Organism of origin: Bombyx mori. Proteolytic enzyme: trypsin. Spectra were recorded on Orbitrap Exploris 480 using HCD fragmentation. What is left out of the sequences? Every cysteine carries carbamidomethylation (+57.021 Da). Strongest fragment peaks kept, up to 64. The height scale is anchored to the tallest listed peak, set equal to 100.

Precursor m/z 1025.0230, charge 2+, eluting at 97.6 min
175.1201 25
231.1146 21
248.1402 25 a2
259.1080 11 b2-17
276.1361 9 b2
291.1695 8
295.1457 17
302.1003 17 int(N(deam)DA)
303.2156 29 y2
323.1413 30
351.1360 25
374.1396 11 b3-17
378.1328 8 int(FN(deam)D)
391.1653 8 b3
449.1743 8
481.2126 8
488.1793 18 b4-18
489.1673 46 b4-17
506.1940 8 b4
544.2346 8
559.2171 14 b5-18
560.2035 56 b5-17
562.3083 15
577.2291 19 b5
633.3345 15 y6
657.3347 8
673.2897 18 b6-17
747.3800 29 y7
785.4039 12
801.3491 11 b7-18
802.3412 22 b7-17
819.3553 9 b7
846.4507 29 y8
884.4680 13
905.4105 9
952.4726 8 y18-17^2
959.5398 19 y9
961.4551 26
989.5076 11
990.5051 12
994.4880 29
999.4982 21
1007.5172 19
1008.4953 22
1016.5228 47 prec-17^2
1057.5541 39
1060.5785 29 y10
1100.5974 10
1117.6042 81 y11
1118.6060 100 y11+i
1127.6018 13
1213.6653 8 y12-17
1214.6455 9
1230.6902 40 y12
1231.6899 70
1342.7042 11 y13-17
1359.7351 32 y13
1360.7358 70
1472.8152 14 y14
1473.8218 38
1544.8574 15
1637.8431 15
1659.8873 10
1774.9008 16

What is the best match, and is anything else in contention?
QFN(deam)DALELGTIVNASGDRK, 0.98